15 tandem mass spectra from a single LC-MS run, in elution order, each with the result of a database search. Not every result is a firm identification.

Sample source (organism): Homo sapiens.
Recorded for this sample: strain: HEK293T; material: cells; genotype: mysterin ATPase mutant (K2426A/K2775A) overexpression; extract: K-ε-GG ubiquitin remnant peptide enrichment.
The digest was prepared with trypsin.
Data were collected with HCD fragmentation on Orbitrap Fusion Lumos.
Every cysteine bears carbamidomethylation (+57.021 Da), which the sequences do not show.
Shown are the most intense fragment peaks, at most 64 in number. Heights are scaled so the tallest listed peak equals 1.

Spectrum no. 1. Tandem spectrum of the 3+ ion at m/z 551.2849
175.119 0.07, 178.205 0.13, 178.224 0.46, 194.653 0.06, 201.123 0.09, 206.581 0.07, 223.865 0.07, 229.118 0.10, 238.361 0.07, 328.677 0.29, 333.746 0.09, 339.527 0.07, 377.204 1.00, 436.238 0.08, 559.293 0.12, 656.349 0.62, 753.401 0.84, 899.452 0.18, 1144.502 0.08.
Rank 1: VEEK[GG]EGIPPQQQR [90%]
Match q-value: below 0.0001 | Measured neutral mass: 1650.833 Da
Peak identities: 377.204 y6++, 753.401 y6, 656.349 y5, 328.677 y5++, 899.452 b7, 559.293 y4, 229.118 b2, 201.123 a2, 175.119 y1

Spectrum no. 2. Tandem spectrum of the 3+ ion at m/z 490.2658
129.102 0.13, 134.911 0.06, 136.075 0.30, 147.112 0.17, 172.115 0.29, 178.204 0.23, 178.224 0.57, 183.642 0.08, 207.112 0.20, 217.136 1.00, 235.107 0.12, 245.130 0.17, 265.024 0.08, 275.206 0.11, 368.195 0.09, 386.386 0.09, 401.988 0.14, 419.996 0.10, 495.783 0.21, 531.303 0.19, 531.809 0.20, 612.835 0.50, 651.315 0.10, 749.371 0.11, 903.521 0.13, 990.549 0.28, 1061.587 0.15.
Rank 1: MIYASSK[GG]DAIKK [90%]; or MIYASSKDAIK[GG]K [5%]
The peaks do not settle the modification site.
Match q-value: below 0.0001 | Measured neutral mass: 1467.776 Da
Peak identities, assuming the first: 217.136 a2, 612.835 y10++, 136.075 imm. Y, 990.549 y8, 495.783 y8++, 531.809 y9++ isotope, 207.112 int. YA-CO, 531.303 y9++, 245.130 b2, 147.112 y1, 1061.587 y9, 903.521 y7, 129.102 y1-H2O, 235.107 int. YA, 275.206 y2

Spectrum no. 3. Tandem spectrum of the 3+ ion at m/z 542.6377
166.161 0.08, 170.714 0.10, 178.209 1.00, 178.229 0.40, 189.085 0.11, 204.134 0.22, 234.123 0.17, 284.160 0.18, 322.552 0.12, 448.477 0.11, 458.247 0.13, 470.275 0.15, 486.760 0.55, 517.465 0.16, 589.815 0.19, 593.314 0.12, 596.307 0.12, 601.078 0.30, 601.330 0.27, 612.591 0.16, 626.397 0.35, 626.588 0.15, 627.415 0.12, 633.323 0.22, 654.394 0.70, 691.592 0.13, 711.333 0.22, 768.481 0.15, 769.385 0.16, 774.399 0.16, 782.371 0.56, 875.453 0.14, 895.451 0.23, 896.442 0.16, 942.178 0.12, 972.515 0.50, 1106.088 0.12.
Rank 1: RLAEALPK[GG]QSVDGK [90%]
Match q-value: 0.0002 | Measured neutral mass: 1624.891 Da
Peak identities: 654.394 b6, 486.760 y8++, 972.515 y8, 626.397 a6, 204.134 y2, 633.323 y6, 769.385 int. PK[GG]QSVD, 470.275 b4, 875.453 y7

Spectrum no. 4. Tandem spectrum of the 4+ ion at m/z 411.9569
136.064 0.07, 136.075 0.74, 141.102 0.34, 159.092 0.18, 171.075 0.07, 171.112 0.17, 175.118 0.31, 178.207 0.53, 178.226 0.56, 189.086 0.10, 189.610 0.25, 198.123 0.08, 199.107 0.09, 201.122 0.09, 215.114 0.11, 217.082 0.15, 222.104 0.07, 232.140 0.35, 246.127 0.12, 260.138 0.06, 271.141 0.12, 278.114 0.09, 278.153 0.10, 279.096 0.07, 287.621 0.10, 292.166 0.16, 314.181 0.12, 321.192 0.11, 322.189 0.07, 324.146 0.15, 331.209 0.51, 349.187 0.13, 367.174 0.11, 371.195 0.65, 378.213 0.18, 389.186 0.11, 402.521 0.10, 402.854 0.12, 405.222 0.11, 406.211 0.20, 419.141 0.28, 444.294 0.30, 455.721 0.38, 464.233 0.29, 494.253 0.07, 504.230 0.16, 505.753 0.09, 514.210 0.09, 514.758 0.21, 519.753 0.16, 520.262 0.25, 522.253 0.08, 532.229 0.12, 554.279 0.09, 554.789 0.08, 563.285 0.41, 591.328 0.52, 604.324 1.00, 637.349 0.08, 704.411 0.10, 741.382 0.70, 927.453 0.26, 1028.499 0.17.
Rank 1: K[GG]YNPTWHCIVGR [99%]
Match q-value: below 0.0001 | Measured neutral mass: 1643.798 Da
Peak identities: 604.324 y5, 136.075 imm. Y, 741.382 y6, 371.195 y6++, 331.209 y3, 563.285 y9++, 455.721 y7-NH3++, 232.140 y2, 175.118 y1, 444.294 y4, 464.233 y7++, 927.453 y7, 514.758 y8++, 406.211 b2, 159.092 imm. W, 378.213 a2, 171.112 int. PT-CO, 324.146 int. WH, 314.181 y3-NH3, 215.114 y2-NH3, 389.186 b2-NH3, 278.114 int. YN, 505.753 y8-H2O++, 554.279 y9-H2O++, 199.107 int. PT

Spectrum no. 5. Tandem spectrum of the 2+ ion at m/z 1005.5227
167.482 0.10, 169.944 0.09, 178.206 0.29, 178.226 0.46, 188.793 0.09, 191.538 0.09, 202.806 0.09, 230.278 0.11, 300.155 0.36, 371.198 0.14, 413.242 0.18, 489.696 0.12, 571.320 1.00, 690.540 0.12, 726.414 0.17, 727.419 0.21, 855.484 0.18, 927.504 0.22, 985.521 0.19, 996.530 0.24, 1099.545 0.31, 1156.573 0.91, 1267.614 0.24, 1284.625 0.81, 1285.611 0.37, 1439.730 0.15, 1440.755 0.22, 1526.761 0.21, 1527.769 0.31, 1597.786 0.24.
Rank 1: GEIIAK[GG]QGGGGGGGSVPGIER [90%]
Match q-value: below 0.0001 | Measured neutral mass: 2009.031 Da
Peak identities: 571.320 y5, 1156.573 y14, 1284.625 y15, 300.155 b3, 1527.769 y16 isotope, 1099.545 y13, 1267.614 y15-NH3, 996.530 parent-H2O++, 1597.786 y17, 1526.761 y16, 985.521 y11, 413.242 b4, 726.414 b6, 1439.730 b16

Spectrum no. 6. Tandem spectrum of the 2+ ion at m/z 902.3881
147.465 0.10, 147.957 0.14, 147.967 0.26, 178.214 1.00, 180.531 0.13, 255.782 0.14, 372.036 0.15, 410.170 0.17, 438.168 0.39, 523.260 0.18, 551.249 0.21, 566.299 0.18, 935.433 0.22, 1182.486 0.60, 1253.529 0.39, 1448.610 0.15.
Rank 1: [Gln->pyro-Glu]-QYYLASCGDDCK[GG]VK [80%]; or [Gln->pyro-Glu]-QYYLASCGDDCKVK[GG] [10%]
The peaks do not settle the modification site.
Measured neutral mass: 1802.762 Da
Peak identities, assuming the first: 1182.486 y9, 438.168 b3, 1253.529 y10, 935.433 y7, 551.249 b4, 523.260 a4, 410.170 a3

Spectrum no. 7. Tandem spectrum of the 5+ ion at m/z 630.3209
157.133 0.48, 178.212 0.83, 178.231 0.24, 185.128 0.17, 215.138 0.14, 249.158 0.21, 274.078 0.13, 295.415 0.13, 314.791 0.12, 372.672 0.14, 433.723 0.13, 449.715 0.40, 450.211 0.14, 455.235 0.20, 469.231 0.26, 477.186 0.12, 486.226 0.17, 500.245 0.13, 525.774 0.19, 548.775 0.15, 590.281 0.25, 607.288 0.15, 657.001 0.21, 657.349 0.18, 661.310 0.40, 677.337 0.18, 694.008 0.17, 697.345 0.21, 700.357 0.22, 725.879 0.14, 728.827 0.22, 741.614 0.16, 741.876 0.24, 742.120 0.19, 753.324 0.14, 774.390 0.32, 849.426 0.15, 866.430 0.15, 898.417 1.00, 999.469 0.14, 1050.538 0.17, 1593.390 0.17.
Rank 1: ALSDHHIYLEGTLLKPNM[Oxidation]VTPGHACTQK [90%]
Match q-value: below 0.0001 | Measured neutral mass: 3146.568 Da
Peak identities: 898.417 y8, 157.133 a2, 661.310 b6, 449.715 y8++, 774.390 b7, 469.231 b8++, 728.827 y13++, 657.001 y18+++, 525.774 b9++, 486.226 y13+++, 1050.538 b9, 185.128 b2, 849.426 y15++, 607.288 y5, 725.879 b13++, 215.138 int. TL, 999.469 y9, 372.672 y6++, 500.245 y9++, 477.186 int. SDHH

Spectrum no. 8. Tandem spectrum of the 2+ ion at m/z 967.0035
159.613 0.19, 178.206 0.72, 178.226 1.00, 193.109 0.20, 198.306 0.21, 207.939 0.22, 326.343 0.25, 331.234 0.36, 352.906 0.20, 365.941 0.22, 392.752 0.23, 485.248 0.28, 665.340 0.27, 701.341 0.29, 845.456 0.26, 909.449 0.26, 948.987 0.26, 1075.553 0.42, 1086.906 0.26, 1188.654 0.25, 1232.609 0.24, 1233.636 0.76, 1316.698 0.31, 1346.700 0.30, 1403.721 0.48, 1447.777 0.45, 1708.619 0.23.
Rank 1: IESLSSQLSNLQK[GG]ESR [90%]
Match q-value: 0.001 | Measured neutral mass: 1931.992 Da
Peak identities: 1403.721 y11, 1075.553 y8, 1316.698 y10, 1188.654 y9

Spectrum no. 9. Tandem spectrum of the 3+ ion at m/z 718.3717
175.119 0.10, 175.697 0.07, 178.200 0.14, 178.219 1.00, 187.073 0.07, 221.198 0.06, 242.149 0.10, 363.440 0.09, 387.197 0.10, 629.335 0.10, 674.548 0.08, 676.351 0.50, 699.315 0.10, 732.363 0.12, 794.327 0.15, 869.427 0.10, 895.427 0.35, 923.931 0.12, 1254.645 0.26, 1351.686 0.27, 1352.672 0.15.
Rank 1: QGAPTSFLPPEASQLK[GG]PDR [90%]
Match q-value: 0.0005 | Measured neutral mass: 2152.093 Da
Peak identities: 676.351 y11++, 1351.686 y11, 1254.645 y10, 387.197 y3, 629.335 y4, 175.119 y1

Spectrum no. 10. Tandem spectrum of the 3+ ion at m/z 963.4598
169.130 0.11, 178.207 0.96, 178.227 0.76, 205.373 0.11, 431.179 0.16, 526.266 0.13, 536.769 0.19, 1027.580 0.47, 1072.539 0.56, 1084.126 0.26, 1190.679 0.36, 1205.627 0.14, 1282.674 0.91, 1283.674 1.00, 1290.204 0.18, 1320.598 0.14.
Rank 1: TAEEMK[GG]ATESGAQSAPLPMEGVDISPK [60%]; or none of these [40%]
Measured neutral mass: 2887.358 Da
Peak identities: 1283.674 y12 isotope, 1282.674 y12, 1072.539 y10, 536.769 y10++, 431.179 b4

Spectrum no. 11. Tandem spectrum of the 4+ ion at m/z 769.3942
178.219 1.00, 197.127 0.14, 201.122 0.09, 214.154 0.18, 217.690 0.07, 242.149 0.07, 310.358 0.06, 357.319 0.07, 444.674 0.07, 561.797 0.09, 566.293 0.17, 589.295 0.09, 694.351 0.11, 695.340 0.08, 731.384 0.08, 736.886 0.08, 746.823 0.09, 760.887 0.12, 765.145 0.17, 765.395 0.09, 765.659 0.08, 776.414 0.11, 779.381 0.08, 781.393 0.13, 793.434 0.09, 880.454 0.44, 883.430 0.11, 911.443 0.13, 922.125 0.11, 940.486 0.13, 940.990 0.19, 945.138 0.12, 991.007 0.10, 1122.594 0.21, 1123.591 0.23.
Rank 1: QLASEDISHITPTQGFNIK[GG]SVQSQGFK [90%]
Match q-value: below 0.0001 | Measured neutral mass: 3073.548 Da
Peak identities: 880.454 y8, 1123.591 y9 isotope, 1122.594 y9, 940.990 y16++ isotope, 214.154 a2, 765.145 parent-NH3++++, 566.293 y5, 911.443 b17-H2O++, 940.486 y16++, 945.138 y25+++, 694.351 y6, 991.007 y17++, 561.797 y9++, 201.122 int. IS, 765.395 parent-NH3++++ isotope, 589.295 b11-H2O++, 242.149 b2

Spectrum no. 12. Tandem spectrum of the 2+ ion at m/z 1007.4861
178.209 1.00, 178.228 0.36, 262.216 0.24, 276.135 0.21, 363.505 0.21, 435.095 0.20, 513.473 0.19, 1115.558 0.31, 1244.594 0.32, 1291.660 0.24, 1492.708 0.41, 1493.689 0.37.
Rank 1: GFAFVTFESPADAK[GG]DAAR [60%]; or none of these [40%]
Measured neutral mass: 2012.958 Da
Peak identities: 1492.708 y13, 1244.594 y11, 1115.558 y10, 276.135 b3

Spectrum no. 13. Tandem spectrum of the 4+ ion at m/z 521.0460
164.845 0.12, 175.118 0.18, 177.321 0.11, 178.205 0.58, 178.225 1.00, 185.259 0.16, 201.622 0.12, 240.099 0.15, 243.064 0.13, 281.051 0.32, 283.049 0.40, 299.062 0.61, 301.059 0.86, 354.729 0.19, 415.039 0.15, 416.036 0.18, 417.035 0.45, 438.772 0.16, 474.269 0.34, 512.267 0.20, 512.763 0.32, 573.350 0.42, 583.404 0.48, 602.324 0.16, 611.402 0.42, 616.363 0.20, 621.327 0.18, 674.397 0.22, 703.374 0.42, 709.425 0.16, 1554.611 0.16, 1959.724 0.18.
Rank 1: RLK[GG]VPPAINQFTQALDR [99%]
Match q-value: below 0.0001 | Measured neutral mass: 2080.155 Da
Peak identities: 583.404 a4, 611.402 b4, 703.374 y6, 474.269 y4, 616.363 b10++, 354.729 b5++, 175.118 y1, 602.324 y5, 438.772 b7++

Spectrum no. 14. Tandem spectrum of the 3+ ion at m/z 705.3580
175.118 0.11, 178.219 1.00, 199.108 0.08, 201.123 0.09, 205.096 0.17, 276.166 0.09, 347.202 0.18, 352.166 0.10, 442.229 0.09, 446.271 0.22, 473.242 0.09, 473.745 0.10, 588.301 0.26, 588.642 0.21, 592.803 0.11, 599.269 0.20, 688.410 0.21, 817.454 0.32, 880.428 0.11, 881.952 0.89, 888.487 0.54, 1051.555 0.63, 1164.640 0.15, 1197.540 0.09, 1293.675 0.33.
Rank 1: FGFPEGSVELYAEK[GG]VATR [99%]
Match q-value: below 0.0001 | Measured neutral mass: 2113.052 Da
Peak identities: 881.952 y15++, 1051.555 y8, 888.487 y7, 1293.675 y10, 817.454 y6, 588.301 y15+++, 446.271 y4, 688.410 y5, 599.269 int. PEGSVE, 347.202 y3, 205.096 b2, 1164.640 y9, 175.118 y1, 352.166 b3, 276.166 y2

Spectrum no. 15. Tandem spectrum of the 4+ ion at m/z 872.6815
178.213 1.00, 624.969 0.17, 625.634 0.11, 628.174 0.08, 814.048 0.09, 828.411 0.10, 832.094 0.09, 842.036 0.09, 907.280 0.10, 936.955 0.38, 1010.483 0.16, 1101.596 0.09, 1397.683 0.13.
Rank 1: EEAAEHIPLLFFAFPSAK[GG]DPTWEDRFPGR [60%]; or none of these [40%]
Measured neutral mass: 3486.697 Da
Peak identities: 936.955 y15++, 624.969 y15+++, 1010.483 y16++, 1397.683 b12